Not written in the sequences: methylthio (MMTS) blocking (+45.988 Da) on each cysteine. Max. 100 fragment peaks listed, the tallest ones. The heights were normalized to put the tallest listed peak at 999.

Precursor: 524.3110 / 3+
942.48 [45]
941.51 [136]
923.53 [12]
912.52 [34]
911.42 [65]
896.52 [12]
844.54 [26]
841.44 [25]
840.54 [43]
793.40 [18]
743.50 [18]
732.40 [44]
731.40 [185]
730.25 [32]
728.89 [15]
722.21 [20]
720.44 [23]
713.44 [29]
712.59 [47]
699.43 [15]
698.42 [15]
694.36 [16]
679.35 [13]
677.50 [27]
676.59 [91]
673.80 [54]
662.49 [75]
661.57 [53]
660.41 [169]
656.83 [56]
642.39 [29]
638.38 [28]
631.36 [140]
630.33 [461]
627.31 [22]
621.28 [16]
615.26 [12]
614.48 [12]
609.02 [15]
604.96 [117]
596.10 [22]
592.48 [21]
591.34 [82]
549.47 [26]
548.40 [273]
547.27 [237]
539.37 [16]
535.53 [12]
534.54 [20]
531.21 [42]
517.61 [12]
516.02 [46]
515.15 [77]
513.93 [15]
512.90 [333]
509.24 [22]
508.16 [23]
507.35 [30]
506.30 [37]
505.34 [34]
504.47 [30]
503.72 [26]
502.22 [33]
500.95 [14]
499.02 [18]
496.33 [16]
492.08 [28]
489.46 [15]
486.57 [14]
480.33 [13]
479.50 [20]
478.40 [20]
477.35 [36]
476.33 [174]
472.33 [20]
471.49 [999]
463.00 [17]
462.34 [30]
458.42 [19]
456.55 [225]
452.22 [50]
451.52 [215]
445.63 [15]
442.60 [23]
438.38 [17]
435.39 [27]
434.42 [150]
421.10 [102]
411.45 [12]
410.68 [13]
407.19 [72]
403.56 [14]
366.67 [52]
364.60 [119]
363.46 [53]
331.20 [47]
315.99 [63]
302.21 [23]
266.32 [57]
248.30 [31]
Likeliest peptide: KTGFPVPIAIALDTK (prob. 0.99)
Chemical formula: C74H123N17O20 | Theoretical neutral mass: 1569.9130 Da | Precursor error: -1.2 ppm | Intensity explained: 63% | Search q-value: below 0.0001 | Neutral mass: 1569.911 Da | Residues whose order the peaks leave open: K1-P5, D13-K15
Peak assignments: 364.60: b7(2+) | 421.10: b8(2+) | 456.55: b9(2+) | 471.49: y9(2+) | 476.33: y4 | 477.35: y4 M+1 | 512.90: b10(2+) | 531.21: b5 | 547.27: y5 | 548.40: b11(2+) | 604.96: b12(2+) | 630.33: b6 | 631.36: b6 M+1 | 642.39: y6-H2O | 660.41: y6 | 661.57: y6 M+1 | 731.40: y7 | 732.40: y7 M+1 | 840.54: b8 | 841.44: b8 M+1 | 844.54: y8 | 911.42: b9 | 912.52: b9 M+1 | 941.51: y9 | 942.48: y9 M+1

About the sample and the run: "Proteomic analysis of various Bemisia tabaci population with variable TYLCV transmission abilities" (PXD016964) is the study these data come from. The material is from Bemisia tabaci. Adults ground in liquid nitrogen, TCA-acetone precipitation, urea solubilisation, DTT reduction, MMTS blocking, trypsin digestion, SPE desalting; nanoLC C18 on LTQ Orbitrap Velos, top-10 DDA, triplicate injections with blanks. Sample details: material: whole adult insects; medium: cotton seedlings. Peptides were produced with trypsin as the protease. Which instrument? LTQ Orbitrap Velos. MS2 resolution: low (0.5 m/z tolerance).